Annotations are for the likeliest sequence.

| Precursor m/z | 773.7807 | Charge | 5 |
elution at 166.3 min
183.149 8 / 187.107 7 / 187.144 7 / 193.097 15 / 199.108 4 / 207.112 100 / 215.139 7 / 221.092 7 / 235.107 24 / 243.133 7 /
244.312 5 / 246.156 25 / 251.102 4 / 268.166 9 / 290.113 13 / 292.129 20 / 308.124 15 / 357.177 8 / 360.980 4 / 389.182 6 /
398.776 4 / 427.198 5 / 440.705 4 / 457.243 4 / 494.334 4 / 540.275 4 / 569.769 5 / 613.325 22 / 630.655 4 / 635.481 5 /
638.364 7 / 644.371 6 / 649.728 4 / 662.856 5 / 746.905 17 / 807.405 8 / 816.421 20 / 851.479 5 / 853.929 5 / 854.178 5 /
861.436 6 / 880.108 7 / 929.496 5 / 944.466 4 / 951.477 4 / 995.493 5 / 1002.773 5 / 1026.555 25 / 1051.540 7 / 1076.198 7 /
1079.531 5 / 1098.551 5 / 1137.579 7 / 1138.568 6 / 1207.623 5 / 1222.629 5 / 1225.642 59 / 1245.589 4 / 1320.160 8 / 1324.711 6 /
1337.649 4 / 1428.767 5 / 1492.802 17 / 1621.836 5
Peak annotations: 207.112 -> a2+; 1225.642 -> y11+; 235.107 -> b2+; 613.325 -> y11++; 292.129 -> b3+; 746.905 -> y14++; 1492.802 -> y14+; 193.097 -> internal-GY-CO; 308.124 -> internal-GYS; 290.113 -> internal-GYS-H2O; 268.166 -> internal-PAV; 357.177 -> internal-IEN; 215.139 -> internal-IE-CO; 221.092 -> internal-GY; 187.107 -> internal-SV; 638.364 -> y6+; 880.108 -> y25+++; 1137.579 -> y21++; 243.133 -> internal-IE; 1324.711 -> y12+; 1621.836 -> y15+; 851.479 -> y8+; 662.856 -> y12++; 1222.629 -> y23++; 1207.623 -> y11-H2O+; 944.466 -> y17++; 251.102 -> internal-YS
Peptide call: SFGYSVIENMVGHGIGSELHEEPAVPNYGRPHTGVK
Conf.: high
PTMs: none | Chemical formula: C171H258N48O53S | Theoretical neutral mass: 3863.8690 Da | Error: -0.5 ppm | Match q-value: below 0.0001 | Species: Chlorobaculum tepidum | Observed mass: 3863.867 Da

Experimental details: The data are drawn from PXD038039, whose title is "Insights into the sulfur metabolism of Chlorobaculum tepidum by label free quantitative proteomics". The analysed material came from Chlorobaculum tepidum TLS. Conditions of this sample: material: whole cell lysate; time: 40 hours post incubation. Proteins were subjected to digestion with trypsin. The spectra were recorded with HCD fragmentation.